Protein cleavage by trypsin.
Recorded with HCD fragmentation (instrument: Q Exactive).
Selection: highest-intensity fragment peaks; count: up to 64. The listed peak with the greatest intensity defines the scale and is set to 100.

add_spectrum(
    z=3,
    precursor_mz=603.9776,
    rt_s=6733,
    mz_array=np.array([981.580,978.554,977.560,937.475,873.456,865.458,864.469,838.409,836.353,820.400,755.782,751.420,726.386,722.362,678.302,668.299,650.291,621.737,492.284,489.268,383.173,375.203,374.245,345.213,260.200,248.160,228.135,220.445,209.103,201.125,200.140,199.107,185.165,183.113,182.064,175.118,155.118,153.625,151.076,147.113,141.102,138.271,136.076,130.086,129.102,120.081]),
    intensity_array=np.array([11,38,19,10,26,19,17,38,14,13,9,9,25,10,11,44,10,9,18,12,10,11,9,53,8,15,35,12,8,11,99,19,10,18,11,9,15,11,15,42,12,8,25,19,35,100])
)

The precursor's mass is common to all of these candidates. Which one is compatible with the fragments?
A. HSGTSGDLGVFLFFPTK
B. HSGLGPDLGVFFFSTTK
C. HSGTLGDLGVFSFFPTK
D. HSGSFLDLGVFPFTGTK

C fits best. Compare the matched b and y ions: 5 for A, 2 for B, 10 for C and 2 for D.

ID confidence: very strong, 99%
Peak assignments:
m/z 120.081: imm. F
m/z 345.213: y3
m/z 668.299: b7
m/z 147.113: y1
m/z 838.409: b9
m/z 129.102: y1-H2O
m/z 873.456: y7
m/z 726.386: y6
m/z 130.086: y1-NH3
m/z 199.107: internal PT
m/z 492.284: y4
m/z 248.160: y2
m/z 820.400: b9-H2O
m/z 937.475: b10
m/z 383.173: b4
m/z 650.291: b7-H2O